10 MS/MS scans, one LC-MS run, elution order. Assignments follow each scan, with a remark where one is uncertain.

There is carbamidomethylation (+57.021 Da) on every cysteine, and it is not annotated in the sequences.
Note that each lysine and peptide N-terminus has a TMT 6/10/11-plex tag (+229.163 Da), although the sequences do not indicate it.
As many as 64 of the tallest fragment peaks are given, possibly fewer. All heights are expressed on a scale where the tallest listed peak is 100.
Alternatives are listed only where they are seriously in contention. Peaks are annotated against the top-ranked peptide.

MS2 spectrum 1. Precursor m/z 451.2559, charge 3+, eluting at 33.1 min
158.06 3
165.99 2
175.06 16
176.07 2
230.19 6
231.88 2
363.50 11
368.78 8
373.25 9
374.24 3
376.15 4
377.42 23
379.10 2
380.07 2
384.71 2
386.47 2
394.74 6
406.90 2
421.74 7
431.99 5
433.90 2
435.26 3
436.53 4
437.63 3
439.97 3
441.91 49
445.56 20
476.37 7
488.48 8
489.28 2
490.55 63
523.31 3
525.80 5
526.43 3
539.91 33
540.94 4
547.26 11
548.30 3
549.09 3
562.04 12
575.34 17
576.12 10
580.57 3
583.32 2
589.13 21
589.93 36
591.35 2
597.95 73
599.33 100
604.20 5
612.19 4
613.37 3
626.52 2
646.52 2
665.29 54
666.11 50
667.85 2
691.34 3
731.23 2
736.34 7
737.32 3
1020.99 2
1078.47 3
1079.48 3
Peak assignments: 158.06 is y1-NH3, 175.06 is y1, 373.25 is y3, 374.24 is y3 M+1, 377.42 is b1, 431.99 is y8 2+, 445.56 is parent-H2O 3+, 488.48 is y9 2+, 490.55 is b7 2+, 539.91 is b8 2+, 547.26 is b3, 548.30 is b3 M+1, 589.13 is b9 2+, 1078.47 is b8
First choice: FIGPSPEVVR, carrying a sodium ion in place of a proton (+21.982 Da) at an undetermined site (0.90)
Protein's organism: Homo sapiens

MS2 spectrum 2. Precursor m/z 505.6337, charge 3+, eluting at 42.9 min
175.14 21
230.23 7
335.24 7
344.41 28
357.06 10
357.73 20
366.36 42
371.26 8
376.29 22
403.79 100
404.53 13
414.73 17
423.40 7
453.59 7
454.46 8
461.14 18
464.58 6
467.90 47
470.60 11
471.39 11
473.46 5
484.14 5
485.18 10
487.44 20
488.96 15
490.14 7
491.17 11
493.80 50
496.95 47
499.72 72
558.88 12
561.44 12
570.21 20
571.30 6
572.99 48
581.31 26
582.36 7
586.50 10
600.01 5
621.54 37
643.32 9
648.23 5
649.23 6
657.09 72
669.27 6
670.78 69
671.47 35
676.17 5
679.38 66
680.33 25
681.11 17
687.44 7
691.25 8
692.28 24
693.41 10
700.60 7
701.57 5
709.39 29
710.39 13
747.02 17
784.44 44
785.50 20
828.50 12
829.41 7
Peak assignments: 175.14 is y1, 371.26 is y3, 403.79 is b5 2+, 467.90 is b6 2+, 471.39 is b2, 473.46 is y8 2+, 484.14 is y4, 499.72 is parent-H2O 3+, 570.21 is b3, 571.30 is b3 M+1, 572.99 is b8 2+, 581.31 is y5, 582.36 is y5 M+1, 621.54 is b9 2+, 669.27 is b4, 670.78 is b10 2+, 709.39 is y6, 710.39 is y6 M+1
First choice: LQVVDQPLPVR + a sodium ion in place of a proton (+21.982 Da) (site open) (0.90)
Protein's organism: Homo sapiens

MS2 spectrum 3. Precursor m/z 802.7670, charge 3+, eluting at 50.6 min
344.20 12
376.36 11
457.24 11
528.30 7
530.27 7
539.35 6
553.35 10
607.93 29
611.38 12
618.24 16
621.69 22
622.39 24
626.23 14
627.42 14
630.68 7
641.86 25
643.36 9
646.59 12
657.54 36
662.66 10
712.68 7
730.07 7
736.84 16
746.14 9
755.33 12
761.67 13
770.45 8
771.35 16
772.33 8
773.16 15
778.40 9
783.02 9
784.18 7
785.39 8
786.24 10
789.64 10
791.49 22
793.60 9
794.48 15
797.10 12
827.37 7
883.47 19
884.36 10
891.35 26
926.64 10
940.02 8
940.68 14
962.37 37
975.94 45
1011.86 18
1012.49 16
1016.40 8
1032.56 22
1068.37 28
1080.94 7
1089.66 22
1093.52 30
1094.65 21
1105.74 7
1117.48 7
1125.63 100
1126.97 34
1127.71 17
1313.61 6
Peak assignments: none
First choice: unknown

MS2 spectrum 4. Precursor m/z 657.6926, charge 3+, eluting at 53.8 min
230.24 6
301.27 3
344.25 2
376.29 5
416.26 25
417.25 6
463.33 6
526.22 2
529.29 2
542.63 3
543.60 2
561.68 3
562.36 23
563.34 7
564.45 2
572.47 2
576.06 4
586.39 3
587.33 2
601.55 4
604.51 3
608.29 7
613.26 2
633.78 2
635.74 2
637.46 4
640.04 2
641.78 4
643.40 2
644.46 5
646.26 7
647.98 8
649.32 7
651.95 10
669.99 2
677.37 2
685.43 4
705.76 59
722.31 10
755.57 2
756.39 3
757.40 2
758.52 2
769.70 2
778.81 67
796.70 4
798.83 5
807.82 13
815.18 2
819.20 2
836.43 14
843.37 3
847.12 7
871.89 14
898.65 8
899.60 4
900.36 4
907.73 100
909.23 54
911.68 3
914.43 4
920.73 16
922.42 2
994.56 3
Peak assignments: 301.27 is b1, 376.29 is y1, 416.26 is b2, 417.25 is b2 M+1, 463.33 is y2, 562.36 is y3, 563.34 is y3 M+1, 586.39 is b4, 608.29 is y10 2+, 651.95 is parent-H2O 3+, 685.43 is b5, 705.76 is b13 2+, 722.31 is y13 2+, 756.39 is b6, 778.81 is y14 2+, 836.43 is y15 2+, 843.37 is y6, 914.43 is y7
First choice: ADIGVAMGIAGSDVSK + a sodium ion in place of a proton (+21.982 Da) (site open) (0.90)

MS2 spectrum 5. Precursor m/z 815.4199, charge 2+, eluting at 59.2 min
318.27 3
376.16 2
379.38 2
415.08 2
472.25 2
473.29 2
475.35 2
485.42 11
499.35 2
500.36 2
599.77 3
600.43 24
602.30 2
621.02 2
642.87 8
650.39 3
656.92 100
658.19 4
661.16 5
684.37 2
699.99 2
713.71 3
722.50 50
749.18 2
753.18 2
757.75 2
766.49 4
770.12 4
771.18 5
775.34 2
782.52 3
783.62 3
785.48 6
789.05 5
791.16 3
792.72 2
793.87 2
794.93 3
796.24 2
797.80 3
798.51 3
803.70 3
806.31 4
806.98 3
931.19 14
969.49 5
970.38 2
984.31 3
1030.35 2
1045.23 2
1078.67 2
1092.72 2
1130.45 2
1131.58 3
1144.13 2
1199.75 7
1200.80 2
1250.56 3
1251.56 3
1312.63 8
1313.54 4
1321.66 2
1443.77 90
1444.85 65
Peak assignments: 318.27 is y3, 472.25 is b2, 600.43 is b3, 661.16 is y6, 785.48 is b5, 969.49 is b7, 970.38 is b7 M+1, 1030.35 is y10, 1199.75 is b9, 1200.80 is b9 M+1, 1312.63 is b10, 1313.54 is b10 M+1, 1443.77 is b11, 1444.85 is b11 M+1
First choice: LEQGQAIDDLMPA (0.99)
Molecular formula: C67[13C]4H117N16[15N]O24S
Calculated monoisotopic mass: 1628.8283 Da
Protein's organism: Homo sapiens

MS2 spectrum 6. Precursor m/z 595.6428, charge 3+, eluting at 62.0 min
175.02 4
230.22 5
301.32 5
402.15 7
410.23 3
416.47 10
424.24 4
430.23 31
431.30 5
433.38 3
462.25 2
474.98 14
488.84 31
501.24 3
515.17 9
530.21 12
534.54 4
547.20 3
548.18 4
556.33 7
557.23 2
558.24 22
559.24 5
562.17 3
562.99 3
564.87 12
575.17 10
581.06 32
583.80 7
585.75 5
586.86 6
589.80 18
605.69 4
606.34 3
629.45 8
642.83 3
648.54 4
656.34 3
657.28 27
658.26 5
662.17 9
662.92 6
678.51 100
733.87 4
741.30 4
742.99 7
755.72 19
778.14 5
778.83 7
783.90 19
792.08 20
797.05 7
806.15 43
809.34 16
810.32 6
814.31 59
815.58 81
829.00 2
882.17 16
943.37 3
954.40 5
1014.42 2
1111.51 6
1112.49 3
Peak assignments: 175.02 is y1, 402.15 is a2, 430.23 is b2, 431.30 is b2 M+1, 462.25 is y3, 488.84 is b8 2+, 501.24 is b3, 530.21 is a4, 558.24 is b4, 559.24 is b4 M+1, 562.17 is b9 2+, 564.87 is y9 2+, 575.17 is y4, 589.80 is parent-H2O 3+, 642.83 is y11 2+, 657.28 is b5, 658.26 is b5 M+1, 662.17 is b11 2+ or y5, 678.51 is y12 2+, 742.99 is y13 2+, 755.72 is b12 2+, 806.15 is b13 2+, 809.34 is y6, 810.32 is y6 M+1, 943.37 is y7-NH3, 1014.42 is y8-NH3
First choice: AEAGVPAEFSIWTR with a sodium ion in place of a proton (+21.982 Da) (unlocalised) (0.90)
Protein's organism: Homo sapiens

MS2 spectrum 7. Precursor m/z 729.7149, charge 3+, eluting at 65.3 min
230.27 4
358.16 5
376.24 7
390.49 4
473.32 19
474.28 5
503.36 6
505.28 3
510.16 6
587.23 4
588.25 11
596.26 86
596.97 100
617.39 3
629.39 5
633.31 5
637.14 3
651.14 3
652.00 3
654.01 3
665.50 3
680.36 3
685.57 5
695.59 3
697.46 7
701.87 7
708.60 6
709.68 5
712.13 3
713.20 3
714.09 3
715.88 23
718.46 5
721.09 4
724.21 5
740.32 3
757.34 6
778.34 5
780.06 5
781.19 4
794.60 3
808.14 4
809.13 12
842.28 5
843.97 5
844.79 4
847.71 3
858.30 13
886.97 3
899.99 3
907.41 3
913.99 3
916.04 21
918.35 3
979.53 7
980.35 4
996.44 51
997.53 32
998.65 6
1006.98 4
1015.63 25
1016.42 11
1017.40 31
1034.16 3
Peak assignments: 376.24 is y1, 473.32 is y2, 474.28 is y2 M+1, 503.36 is y7 2+, 505.28 is b2, 596.26 is y8 2+, 629.39 is y4, 633.31 is b3, 654.01 is y9 2+, 715.88 is b9 2+, 757.34 is y5, 858.30 is b12 2+, 996.44 is b6, 997.53 is b6 M+1
First choice: QFQFTDWPEQGVPK, carrying a sodium ion in place of a proton (+21.982 Da) at an undetermined site (0.90)

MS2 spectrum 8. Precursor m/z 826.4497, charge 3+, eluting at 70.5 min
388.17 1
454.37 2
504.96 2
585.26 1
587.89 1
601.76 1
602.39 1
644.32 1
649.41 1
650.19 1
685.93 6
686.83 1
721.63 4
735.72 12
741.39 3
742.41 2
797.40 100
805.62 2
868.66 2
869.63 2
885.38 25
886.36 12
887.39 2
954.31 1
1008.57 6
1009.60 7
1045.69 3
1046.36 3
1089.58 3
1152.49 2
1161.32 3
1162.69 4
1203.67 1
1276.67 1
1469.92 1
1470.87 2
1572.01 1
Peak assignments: none
First choice: not identified

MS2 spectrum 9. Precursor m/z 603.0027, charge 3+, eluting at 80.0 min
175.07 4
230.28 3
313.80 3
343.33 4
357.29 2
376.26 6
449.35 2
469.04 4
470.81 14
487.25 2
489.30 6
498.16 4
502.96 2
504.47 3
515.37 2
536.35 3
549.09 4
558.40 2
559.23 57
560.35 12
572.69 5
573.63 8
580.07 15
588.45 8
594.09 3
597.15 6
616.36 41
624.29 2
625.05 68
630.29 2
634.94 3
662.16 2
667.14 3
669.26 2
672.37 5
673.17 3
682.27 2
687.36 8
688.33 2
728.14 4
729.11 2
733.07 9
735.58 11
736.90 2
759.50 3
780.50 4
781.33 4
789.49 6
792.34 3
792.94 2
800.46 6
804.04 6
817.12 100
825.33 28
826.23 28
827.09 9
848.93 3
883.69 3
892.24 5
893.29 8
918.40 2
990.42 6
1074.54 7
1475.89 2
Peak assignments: none
First choice: unassigned

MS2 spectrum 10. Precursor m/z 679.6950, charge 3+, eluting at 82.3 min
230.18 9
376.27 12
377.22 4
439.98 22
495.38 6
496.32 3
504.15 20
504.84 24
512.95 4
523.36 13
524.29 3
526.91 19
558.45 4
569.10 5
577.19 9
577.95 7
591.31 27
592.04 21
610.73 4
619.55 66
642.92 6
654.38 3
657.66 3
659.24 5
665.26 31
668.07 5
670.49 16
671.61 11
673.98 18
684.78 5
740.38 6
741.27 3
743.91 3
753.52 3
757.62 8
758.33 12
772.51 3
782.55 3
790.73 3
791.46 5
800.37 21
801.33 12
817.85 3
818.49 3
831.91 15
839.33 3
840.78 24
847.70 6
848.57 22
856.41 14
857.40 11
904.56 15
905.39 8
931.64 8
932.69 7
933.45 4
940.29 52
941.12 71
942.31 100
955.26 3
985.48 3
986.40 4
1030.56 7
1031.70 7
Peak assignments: 376.27 is y1, 377.22 is y1 M+1, 523.36 is y2, 524.29 is y2 M+1, 526.91 is b7 2+, 558.45 is b3, 591.31 is b8 2+, 619.55 is y7 2+, 654.38 is b4-NH3, 670.49 is y3, 673.98 is parent-H2O 3+, 740.38 is y9 2+, 758.33 is b10 2+, 800.37 is b5, 801.33 is b5 M+1, 856.41 is y4, 985.48 is y5
First choice: LNTLETEEWFFK + a sodium ion in place of a proton (+21.982 Da) (site open) (0.90)
Protein's organism: Homo sapiens

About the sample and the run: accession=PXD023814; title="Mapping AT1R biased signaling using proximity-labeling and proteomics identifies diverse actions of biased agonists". The sample originates from Homo sapiens. Recorded for this sample: material: cells (streptavidin-enriched proximity-labeled proteins); genotype: doxycycline-inducible AT1R-APEX overexpression; extract: biotin-streptavidin enrichment; method: TMT multiplexed labeling, Orbitrap. Digestion: trypsin. Fragmentation = CID. Fragment masses are of low resolution, good to about 0.5 m/z.